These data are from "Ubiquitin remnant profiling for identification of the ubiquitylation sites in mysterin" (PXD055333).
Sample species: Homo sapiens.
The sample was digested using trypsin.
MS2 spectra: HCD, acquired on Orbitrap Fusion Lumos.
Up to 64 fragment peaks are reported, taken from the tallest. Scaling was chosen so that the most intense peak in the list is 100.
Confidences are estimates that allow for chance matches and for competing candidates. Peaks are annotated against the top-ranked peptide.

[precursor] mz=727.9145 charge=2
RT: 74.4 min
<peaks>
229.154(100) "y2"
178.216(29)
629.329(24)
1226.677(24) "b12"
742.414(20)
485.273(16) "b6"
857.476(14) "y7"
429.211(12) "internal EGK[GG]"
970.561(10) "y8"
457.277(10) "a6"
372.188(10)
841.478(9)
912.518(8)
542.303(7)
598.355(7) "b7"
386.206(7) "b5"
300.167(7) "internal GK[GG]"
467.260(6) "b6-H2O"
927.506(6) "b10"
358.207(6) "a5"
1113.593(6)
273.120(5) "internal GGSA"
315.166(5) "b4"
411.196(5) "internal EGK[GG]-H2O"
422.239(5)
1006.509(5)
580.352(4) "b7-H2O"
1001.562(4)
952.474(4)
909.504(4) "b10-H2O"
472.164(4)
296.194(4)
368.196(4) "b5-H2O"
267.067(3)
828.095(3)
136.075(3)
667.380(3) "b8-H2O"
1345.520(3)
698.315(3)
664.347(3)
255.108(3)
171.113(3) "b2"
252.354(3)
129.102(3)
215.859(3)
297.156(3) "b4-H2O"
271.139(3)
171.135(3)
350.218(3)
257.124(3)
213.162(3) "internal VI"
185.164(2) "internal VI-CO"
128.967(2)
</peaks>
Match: LGGSAVISLEGK[GG]PL (confidence 0.99)
Modifications: a diglycine remnant of ubiquitin on K12
Molecular formula: C64H111N17O21
Monoisotopic mass: 1453.8140 Da
Precursor mass error: +0.3 ppm
Backbone bonds with an ion: 7 of 13
Protein: Cofilin-1 (CFL1, P23528)
Observed mass: 1453.814 Da
Residues whose order the peaks leave open: L1-G2, G3-S4, S8-E10, G11-K12, P13-L14